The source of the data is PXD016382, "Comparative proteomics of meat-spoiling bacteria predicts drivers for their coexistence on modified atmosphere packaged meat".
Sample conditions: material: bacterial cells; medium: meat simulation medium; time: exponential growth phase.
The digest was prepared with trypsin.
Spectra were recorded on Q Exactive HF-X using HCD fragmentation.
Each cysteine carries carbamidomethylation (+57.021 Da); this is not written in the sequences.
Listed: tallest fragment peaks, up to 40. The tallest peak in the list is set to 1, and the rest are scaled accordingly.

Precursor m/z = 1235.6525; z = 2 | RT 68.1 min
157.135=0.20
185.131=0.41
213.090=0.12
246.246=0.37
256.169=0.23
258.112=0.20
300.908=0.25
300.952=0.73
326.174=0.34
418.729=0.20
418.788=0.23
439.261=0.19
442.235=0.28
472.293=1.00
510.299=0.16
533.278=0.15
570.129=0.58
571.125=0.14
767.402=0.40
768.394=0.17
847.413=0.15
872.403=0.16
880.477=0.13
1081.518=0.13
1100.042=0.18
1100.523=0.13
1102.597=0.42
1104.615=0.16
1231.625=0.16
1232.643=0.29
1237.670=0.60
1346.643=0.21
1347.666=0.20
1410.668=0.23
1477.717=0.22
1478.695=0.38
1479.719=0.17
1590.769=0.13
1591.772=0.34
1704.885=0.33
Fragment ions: y4 472.29, y10 1102.60, y13 +MDE 1477.72, b2 +AL 185.13, b3 +A 256.17, b5 +AD 442.24, b8 +PDI 767.40, a2 157.14, internal AAD 258.11, internal PDI 326.17, internal PDII 439.26
Top candidate: ALAADPDIILMDEPFSALDPISR - probable
Modified residues: none
Molecular formula: C110H176N26O36S
Precursor error: +17.9 ppm
Intensity explained: 35%
Bonds covered: 7 of 22
Protein: ABC-type quaternary amine transporter (RAK27_00115, A0AAW9JN92)
Location: 150-172
Protein's organism: Carnobacterium maltaromaticum
Observed mass: 2469.290 Da